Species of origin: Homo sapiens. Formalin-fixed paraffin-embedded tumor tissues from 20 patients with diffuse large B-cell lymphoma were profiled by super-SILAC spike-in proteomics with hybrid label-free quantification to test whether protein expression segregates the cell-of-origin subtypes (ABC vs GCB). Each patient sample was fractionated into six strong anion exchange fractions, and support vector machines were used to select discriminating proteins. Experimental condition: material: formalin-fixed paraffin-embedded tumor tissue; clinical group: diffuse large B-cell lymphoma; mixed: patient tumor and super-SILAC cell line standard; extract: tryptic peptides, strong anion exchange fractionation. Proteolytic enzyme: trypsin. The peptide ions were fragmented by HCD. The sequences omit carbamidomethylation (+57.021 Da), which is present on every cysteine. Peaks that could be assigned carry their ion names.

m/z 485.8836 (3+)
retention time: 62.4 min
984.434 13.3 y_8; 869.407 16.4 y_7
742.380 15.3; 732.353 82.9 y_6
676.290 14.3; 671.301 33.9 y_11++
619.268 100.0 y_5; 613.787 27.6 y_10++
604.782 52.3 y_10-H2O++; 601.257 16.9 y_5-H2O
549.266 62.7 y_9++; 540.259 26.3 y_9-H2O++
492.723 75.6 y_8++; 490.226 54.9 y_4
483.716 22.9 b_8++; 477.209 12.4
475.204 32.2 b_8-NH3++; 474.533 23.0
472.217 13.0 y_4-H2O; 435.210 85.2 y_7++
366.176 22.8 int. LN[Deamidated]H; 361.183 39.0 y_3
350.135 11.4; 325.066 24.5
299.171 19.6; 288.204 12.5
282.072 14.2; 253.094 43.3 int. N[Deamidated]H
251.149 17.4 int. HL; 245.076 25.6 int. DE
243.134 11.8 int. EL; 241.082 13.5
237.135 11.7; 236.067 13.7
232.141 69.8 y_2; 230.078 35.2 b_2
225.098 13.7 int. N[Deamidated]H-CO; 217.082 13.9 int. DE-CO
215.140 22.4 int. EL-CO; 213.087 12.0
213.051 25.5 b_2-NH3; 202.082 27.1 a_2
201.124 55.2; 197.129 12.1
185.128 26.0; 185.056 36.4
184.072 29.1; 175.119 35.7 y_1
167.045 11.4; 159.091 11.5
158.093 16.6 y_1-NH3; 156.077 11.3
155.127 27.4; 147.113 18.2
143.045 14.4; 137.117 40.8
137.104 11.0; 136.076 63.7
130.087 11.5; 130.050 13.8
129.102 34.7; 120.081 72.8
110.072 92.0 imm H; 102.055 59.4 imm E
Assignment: NDELN[Deamidated]HLEEEGR
Estimated probability: 0.99
Next best: n/a
Modifications: deamidation on N5
Elemental formula: C58H90N18O26
Theoretical neutral mass: 1454.6274 Da
Precursor error: +1.1 ppm
Bond coverage: 11 of 11
Source protein: E3 ubiquitin-protein ligase RNF213 (RNF213, Q63HN8)
Position in protein: 4192-4203
Stretches of unproven order: none